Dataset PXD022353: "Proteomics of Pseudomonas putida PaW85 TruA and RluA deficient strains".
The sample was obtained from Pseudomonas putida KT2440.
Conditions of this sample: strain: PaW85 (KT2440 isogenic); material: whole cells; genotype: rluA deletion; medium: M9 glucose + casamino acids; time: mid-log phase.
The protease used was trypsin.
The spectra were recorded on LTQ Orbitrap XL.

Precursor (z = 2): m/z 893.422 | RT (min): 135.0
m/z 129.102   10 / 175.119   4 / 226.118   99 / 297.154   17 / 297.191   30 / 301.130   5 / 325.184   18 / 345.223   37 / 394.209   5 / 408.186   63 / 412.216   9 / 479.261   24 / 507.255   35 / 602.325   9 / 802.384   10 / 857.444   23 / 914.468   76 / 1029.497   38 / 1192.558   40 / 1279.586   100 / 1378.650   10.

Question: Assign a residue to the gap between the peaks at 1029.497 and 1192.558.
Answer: The peaks are 163.061 apart, matching tyrosine (Y) with residue mass 163.063.

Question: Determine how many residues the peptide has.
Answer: 18 residues in total.

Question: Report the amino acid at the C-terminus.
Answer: That is arginine (R).

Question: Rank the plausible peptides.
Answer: (pyro)-QAPQVSYDGPGTAADGLR
Reliability: confident
Runners-up: none

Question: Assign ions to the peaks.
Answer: 175.119 = y1 +R; 345.223 = y3 +GL; 602.325 = y6 +AAD; 857.444 = y9 +PGT; 914.468 = y10 +G; 1029.497 = y11 +D; 1192.558 = y12 +Y; 1279.586 = y13 +S; 1378.650 = y14 +V; 802.384 = y16(2+) +PQ; 408.186 = b4; 507.255 = b5 +V; 479.261 = a5; 226.118 = internal PQ; 297.154 = internal APQ; 325.184 = internal PQV; 412.216 = internal PQVS

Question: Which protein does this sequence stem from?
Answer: DUF1329 domain-containing protein (PP_0766, Q88PT2), residues 267 to 284.